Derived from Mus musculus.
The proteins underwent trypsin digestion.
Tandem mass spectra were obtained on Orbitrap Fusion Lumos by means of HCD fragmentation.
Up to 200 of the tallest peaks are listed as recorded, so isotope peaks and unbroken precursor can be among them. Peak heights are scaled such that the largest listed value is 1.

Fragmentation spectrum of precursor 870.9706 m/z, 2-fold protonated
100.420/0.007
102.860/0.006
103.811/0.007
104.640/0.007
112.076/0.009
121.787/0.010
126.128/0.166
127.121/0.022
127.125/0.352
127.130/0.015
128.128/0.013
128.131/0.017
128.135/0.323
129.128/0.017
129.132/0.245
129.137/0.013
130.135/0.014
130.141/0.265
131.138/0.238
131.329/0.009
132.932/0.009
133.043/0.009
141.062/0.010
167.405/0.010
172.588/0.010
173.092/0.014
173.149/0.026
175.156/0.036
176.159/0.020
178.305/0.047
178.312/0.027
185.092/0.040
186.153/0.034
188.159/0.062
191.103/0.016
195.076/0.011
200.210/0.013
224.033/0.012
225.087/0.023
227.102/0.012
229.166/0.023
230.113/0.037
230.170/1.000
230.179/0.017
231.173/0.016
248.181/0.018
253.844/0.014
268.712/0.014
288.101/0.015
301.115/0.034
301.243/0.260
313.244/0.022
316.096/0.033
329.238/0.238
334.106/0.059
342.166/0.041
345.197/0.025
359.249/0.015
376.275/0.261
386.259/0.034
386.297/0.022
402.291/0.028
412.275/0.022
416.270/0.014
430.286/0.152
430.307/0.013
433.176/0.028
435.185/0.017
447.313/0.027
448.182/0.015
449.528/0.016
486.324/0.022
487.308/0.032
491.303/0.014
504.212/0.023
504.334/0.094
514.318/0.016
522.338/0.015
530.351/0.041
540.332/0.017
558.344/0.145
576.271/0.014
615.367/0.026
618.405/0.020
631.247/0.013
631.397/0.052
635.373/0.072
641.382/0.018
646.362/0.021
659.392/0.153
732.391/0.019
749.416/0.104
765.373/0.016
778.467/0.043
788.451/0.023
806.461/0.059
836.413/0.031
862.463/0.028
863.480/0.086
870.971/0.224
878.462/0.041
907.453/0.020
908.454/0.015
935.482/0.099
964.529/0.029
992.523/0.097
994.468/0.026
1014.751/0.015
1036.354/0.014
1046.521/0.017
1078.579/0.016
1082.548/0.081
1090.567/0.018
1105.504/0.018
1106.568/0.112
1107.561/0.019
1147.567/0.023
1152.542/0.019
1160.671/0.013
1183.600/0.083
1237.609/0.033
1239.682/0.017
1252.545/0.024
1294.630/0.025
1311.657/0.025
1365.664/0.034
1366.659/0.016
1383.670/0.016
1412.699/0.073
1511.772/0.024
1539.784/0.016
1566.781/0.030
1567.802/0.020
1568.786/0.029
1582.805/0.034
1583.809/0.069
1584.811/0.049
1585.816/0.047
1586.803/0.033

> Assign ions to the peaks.
reporter 126.128
reporter 127.121
reporter 127.125
reporter 127.130
reporter 128.128
reporter 128.131
reporter 128.135
reporter 129.128
reporter 129.132
reporter 129.137
reporter 130.135
reporter 130.141
reporter 131.138
internal-TQ 230.113
whole tag 230.170
whole tag iso1 231.173
internal-GEN 301.115
a1 301.243
b1 329.238
y1-NH3 359.249
y1 376.275
a2 402.291
b2-H2O 412.275
b2 430.286
internal-TFGE 435.185
internal-FGEN 448.182
y2-H2O 486.324
y2-NH3 487.308
y2 504.334
a3 530.351
b3-H2O 540.332
b3 558.344
a4 631.397
y3 635.373
b4-H2O 641.382
b4 659.392
y4-NH3 732.391
y4 749.416
a5 778.467
b5-H2O 788.451
b5 806.461
parent-NH3 2+ 862.463
b6 863.480
parent 2+ 870.971
y5 878.462
y6 935.482
a7 964.529
b7 992.523
a8 1078.579
y7 1082.548
b8 1106.568
y8 1183.600
b9 1237.609
y9-NH3 1294.630
y9 1311.657
b10 1365.664
b10 iso1 1366.659
y10 1412.699

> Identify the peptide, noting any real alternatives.
(tmt)-VTQTFGENMQK(tmt)
Reliability: 99%
Lower-ranked matches: none

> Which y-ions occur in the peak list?
y1, y2, y3, y4, y5, y6, y7, y8, y9 and y10.

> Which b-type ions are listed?
b1, b2, b3, b4, b5, b6, b7, b8, b9 and b10.